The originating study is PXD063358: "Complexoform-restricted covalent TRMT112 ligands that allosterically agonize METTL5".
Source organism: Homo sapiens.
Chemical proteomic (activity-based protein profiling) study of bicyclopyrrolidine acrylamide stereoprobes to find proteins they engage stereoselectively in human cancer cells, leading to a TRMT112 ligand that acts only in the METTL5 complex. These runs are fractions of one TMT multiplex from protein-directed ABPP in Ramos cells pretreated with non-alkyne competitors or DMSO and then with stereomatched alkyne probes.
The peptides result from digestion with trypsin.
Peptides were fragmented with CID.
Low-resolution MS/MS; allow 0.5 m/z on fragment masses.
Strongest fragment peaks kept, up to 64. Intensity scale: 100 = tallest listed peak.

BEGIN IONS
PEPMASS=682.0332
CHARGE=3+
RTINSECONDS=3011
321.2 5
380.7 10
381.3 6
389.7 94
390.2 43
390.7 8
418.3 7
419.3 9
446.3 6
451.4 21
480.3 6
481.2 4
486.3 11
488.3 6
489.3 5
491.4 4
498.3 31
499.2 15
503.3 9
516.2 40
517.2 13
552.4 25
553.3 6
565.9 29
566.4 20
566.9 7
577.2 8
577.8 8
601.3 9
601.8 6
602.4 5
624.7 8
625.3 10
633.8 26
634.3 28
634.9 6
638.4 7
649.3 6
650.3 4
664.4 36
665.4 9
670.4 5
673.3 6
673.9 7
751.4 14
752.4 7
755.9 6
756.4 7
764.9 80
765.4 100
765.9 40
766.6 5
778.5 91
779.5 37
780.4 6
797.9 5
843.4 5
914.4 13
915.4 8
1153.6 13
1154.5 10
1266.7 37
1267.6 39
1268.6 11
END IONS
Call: NTNSVPETAPAAIPETK(tmtpro) (confidence 99%)
Formula: C82[13C]7H147N21[15N]2O31
Monoisotopic mass: 2043.0809 Da
Intensity explained: 58%
Bond coverage: 7 of 16
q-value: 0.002
Protein match: Double-stranded RNA-specific adenosine deaminase (ADAR, P55265)
Residues: 368-384
Protein's organism: Homo sapiens
Observed mass: 2043.078 Da
Order not shown by the fragments: N1-V5, P6-T8, P10-A12, P14-E15
Peak labels:
mz,ion
389.7,y4++
446.3,y5++
451.4,y1
488.3,a5
498.3,b5-H2O
516.2,b5
517.2,b5 isotope
552.4,y2
553.3,y2 isotope
565.9,y8++
577.2,b12++
601.3,y9++
625.3,b13-H2O++ or b13-NH3++
633.8,b13++
664.4,y3-NH3
665.4,y3-NH3 isotope
765.4,y12++
778.5,y4
779.5,y4 isotope
843.4,b8
914.4,b9
915.4,b9 isotope
1153.6,b12
1154.5,b12 isotope
1266.7,b13